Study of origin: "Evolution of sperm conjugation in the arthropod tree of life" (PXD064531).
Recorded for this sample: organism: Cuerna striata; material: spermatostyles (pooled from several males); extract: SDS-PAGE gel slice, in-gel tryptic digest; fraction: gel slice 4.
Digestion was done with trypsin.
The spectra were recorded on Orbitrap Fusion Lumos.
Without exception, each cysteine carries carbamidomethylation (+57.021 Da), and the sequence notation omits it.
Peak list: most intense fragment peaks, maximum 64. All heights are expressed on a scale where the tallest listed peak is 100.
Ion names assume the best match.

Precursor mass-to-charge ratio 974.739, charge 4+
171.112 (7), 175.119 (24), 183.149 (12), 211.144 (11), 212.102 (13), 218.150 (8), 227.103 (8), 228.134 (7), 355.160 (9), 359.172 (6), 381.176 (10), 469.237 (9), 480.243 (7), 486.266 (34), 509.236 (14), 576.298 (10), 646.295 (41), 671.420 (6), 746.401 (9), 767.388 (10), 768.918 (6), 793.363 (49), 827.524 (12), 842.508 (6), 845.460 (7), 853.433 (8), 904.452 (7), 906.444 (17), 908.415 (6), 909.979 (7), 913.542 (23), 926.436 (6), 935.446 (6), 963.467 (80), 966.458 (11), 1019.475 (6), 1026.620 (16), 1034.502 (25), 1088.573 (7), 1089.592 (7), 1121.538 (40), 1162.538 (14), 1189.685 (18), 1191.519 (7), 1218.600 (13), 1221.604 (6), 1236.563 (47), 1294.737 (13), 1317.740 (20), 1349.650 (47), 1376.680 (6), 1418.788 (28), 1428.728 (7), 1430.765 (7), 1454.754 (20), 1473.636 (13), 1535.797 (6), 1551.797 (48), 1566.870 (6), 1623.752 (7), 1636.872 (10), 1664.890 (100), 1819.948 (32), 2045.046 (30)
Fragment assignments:
175.119  y1
486.266  y4
646.295  y5
793.363  y6
906.444  y7
963.467  y8
1034.502  y9
1121.538  y10
1236.563  y11
1349.650  y12
926.436  y16²⁺
211.144  b2
671.420  b6
827.524  b7
1294.737  b11
1664.890  b15
909.979  b17²⁺
2045.046  b19
469.237  y4-NH3
509.236  y9-NH3²⁺
183.149  a2
171.112  internal GL
227.103  internal EP
355.160  internal PEQ
381.176  internal EPGP
Sequence: LPPHLIRPPCLPGSEPGPEQTCLLDSAGLFCPVDR (prob. 99%)
Monoisotopic mass: 3894.9219 Da
Residues whose order the peaks leave open: L1-P2, P3-I6, P8-L11, P12-E15, P16-G17, P18-E19, Q20-L23, P32-D34